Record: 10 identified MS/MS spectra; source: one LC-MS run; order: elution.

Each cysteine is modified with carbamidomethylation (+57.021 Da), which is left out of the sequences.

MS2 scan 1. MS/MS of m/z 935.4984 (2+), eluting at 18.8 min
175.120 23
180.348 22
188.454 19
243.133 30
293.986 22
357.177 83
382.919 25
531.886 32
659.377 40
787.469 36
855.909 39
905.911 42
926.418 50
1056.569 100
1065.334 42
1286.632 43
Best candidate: IENVKTEPGDKPSQTVK (fairly high)
Molecular formula: C80H136N22O29; Bonds covered: 5 of 16; Order not fixed by the main ion series: I1-E2, V4-E7, P8-D10, P12-K17
Fragment assignments:
659.377	y6
787.469	y7
1056.569	y10
243.133	b2
357.177	b3

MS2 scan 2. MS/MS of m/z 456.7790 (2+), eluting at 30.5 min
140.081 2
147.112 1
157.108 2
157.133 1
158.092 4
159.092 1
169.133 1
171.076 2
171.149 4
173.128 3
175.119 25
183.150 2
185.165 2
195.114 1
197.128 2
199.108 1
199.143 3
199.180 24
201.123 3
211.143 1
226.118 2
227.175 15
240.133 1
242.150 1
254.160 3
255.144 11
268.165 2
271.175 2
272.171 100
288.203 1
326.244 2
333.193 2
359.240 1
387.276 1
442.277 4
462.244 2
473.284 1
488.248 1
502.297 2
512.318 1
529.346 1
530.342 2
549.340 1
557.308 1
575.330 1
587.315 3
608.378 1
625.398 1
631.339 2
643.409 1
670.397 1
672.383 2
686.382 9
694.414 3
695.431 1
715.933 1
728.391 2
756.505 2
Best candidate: LIVVTDPR (high)
Molecular formula: C41H73N11O12; Bonds covered: 5 of 7; Order not fixed by the main ion series: T5-D6
Fragment assignments:
175.119	y1
272.171	y2
488.248	y4
587.315	y5
686.382	y6
227.175	b2
326.244	b3
157.108	y1-H2O
158.092	y1-NH3
254.160	y2-H2O
255.144	y2-NH3
199.180	a2
171.149	VV-CO internal
173.128	VT-CO internal
199.143	VV internal
201.123	VT internal

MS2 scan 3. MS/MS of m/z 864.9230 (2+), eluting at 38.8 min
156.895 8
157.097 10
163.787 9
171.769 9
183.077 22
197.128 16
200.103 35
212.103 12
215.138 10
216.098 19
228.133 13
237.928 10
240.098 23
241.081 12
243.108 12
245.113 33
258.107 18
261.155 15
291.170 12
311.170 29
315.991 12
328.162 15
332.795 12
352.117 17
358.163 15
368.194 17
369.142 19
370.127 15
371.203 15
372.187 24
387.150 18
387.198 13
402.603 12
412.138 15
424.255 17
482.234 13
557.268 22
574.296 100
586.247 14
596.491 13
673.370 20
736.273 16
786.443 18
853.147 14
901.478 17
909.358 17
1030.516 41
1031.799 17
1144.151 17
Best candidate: AQQEEIEDLVGQQNK (high)
Molecular formula: C71H117N21O29; Bonds covered: 9 of 14; Order not fixed by the main ion series: A1-Q2, G11-Q13, N14-K15
Fragment assignments:
261.155	y2
574.296	y5
673.370	y6
786.443	y7
901.478	y8
1030.516	y9
200.103	b2
328.162	b3
586.247	b5
371.203	y3-H2O
372.187	y3-NH3
557.268	y5-NH3
183.077	b2-NH3
358.163	IED internal
369.142	QEE-H2O internal
387.150	QEE internal

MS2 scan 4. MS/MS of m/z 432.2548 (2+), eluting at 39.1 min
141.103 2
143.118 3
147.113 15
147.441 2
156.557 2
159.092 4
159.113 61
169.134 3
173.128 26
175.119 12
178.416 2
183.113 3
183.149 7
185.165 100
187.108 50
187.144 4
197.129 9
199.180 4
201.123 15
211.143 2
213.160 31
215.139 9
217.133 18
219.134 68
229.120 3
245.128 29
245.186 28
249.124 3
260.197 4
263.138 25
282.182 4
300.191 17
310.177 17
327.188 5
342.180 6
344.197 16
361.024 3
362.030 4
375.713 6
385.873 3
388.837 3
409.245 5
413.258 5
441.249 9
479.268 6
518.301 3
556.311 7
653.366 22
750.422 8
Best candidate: IPPFVYK (fairly high)
Molecular formula: C45H66N8O9; Bonds covered: 6 of 6; Order not fixed by the main ion series: none
Fragment assignments:
147.113	y1
310.177	y2
409.245	y3
556.311	y4
653.366	y5
327.188	y5 2+
750.422	y6
375.713	y6 2+
211.143	b2
183.149	a2

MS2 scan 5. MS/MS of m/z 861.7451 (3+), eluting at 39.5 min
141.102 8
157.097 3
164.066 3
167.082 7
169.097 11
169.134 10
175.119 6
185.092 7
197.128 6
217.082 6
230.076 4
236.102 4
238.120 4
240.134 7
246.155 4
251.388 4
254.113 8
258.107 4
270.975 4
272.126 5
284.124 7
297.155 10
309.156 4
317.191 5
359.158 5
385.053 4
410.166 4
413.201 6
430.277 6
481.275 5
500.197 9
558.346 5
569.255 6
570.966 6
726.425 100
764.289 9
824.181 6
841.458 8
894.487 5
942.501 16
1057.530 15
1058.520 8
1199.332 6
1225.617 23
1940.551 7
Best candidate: SSPSSPAAPVTDSSSPADTDPAQIAAR (fairly high)
Molecular formula: C106H171N31O44; Bonds covered: 12 of 26; Order not fixed by the main ion series: S1-P3, S5-S15, P16-A17, P21-A22
Fragment assignments:
175.119	y1
246.155	y2
317.191	y3
430.277	y4
558.346	y5
726.425	y7
841.458	y8
942.501	y9
1057.530	y10
1225.617	y12
272.126	b3
359.158	b4
254.113	b3-H2O
141.102	PA-CO internal
157.097	SP-CO internal
167.082	SP-H2O internal
169.097	PA internal
169.134	PV-CO internal
185.092	SP internal
197.128	PV internal
217.082	TD internal
240.134	PAA internal
284.124	PAD internal
297.155	PAQ internal
413.201	PVTD internal
481.275	PAQIA internal
500.197	PADTD internal

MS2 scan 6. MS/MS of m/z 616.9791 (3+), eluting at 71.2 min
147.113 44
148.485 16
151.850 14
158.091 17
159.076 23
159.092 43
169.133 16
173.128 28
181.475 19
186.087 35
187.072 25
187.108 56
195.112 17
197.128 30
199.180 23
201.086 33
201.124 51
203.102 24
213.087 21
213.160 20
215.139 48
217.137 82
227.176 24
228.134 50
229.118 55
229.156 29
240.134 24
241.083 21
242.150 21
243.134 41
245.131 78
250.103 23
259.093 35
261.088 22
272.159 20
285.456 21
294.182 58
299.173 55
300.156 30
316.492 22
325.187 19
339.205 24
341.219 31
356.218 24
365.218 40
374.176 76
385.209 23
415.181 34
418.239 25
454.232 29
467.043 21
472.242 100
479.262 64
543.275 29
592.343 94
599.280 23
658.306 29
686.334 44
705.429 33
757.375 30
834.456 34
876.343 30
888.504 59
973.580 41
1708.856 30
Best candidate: DVKEVDAEEELLNAFK (high)
Molecular formula: C81H129N19O30; Bonds covered: 9 of 15; Order not fixed by the main ion series: D1-E4, V5-D6
Fragment assignments:
147.113	y1
294.182	y2
365.218	y3
479.262	y4
240.134	y4 2+
592.343	y5
705.429	y6
472.242	b4
686.334	b6
757.375	b7
325.187	b3-H2O
454.232	b4-H2O
187.108	a2
299.173	LNA internal
341.219	LLN internal
356.218	ELL internal
415.181	EVDA internal

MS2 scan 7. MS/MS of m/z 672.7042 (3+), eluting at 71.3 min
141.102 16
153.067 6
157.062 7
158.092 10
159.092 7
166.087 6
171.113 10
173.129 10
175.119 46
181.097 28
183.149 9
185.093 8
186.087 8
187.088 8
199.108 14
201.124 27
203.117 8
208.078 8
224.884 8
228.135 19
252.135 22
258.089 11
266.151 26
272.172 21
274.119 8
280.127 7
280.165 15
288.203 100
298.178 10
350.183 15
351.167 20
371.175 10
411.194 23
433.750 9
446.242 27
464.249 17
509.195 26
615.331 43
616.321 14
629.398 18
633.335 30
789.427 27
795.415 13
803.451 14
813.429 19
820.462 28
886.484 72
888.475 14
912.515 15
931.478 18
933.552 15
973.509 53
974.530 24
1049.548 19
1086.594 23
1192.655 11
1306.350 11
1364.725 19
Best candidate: QPAAPPAPTVLSPCLIDLR (fairly high)
Molecular formula: C90H150N24O26S; Bonds covered: 8 of 18; Order not fixed by the main ion series: Q1-A7, P8-V10, L15-D17
Fragment assignments:
175.119	y1
288.203	y2
629.398	y5
789.427	y6
886.484	y7
973.509	y8
1086.594	y9
633.335	b7
158.092	y1-NH3
280.127	b3-NH3
350.183	b4-H2O
351.167	b4-NH3
615.331	b7-H2O
813.429	b9-H2O
171.113	PT-CO internal
173.129	TV-CO internal
181.097	PT-H2O internal
185.093	SP internal
199.108	PT internal
201.124	TV internal
258.089	PC internal
266.151	APP internal
274.119	CL internal
280.165	PTV-H2O internal
298.178	PTV internal
371.175	PCL internal
464.249	PPAPT internal

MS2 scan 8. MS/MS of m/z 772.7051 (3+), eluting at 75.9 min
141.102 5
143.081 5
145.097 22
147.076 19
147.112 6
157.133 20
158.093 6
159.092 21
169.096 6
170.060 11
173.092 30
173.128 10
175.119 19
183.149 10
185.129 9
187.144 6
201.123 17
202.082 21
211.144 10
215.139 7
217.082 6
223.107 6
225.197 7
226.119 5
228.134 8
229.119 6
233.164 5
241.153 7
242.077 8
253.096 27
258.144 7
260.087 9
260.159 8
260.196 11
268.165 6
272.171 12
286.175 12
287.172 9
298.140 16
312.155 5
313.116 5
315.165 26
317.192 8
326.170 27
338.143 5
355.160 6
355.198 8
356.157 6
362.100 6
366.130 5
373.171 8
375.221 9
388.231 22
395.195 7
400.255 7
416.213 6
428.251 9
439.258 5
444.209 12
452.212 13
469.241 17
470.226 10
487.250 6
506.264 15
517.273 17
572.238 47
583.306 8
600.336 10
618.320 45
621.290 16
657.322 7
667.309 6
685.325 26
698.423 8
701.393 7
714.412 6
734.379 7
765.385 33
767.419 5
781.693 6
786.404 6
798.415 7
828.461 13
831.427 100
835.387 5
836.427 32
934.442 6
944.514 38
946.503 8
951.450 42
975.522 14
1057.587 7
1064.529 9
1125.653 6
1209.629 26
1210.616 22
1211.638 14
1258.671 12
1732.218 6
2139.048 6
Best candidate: AIDSGLAGTSYDTLDAFTEAAAR (high)
Molecular formula: C99H154N26O38; Bonds covered: 12 of 22; Order not fixed by the main ion series: A1-I2, D3-G5, L6-T9, S10-T13
Fragment assignments:
175.119	y1
317.192	y3
388.231	y4
517.273	y5
618.320	y6
765.385	y7
836.427	y8
951.450	y9
1064.529	y10
185.129	b2
444.209	b5
786.404	b9
158.093	y1-NH3
157.133	a2
416.213	a5
242.077	DSG-H2O internal
258.144	SGL internal
260.087	DSG internal
366.130	SYD internal
373.171	IDSG internal
Probable co-eluting peptide: WM(ox)SFFNSELLPR [z=2] - y2 272.171, y6 714.412, y7 828.461, y8 975.522, y10 1209.629

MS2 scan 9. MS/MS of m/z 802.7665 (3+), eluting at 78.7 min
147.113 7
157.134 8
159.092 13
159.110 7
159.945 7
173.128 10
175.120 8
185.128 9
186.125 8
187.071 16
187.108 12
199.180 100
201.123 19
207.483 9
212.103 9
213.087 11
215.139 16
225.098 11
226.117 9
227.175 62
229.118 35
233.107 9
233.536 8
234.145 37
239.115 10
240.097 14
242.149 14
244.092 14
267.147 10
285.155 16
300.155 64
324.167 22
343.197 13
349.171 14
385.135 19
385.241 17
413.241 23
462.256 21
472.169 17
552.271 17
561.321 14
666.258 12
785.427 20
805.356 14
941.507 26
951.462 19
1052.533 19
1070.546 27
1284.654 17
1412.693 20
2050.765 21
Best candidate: LLLDALQQVENVEGVSHVIDSK (fairly high)
Molecular formula: C105H176N28O36; Bonds covered: 9 of 21; Order not fixed by the main ion series: L3-V9, E10-V12, G14-H17
Fragment assignments:
147.113	y1
234.145	y2
349.171	y3
462.256	y4
561.321	y5
941.507	y9
1070.546	y10
1412.693	y13
227.175	b2
1052.533	y10-H2O
199.180	a2
300.155	LDA internal
324.167	VSH internal
413.241	LLDA internal

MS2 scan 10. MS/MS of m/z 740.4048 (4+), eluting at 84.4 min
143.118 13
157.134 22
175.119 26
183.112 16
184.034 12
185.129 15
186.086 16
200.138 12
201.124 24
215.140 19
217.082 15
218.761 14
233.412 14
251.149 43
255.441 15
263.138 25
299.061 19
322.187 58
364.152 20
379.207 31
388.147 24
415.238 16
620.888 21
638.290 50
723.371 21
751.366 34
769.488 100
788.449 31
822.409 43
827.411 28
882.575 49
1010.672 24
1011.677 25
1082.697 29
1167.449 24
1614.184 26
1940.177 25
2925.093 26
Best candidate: IHQSGDLANLDGLDDEALAKLPSLLALR (fairly high)
Molecular formula: C129H216N36O43; Bonds covered: 9 of 27; Order not fixed by the main ion series: I1-H2, S4-D6, N9-A19, P22-L27
Fragment assignments:
175.119	y1
769.488	y7
882.575	y8
1010.672	y9
251.149	b2
379.207	b3
638.290	b6
751.366	b7
822.409	b8
388.147	QSGD internal
1011.677	y9 isotope

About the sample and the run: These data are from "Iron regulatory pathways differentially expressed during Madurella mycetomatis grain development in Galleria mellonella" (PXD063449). This one is from Madurella mycetomatis. Proteins were cut into peptides with trypsin. Spectra from Q Exactive, fragmentation method HCD.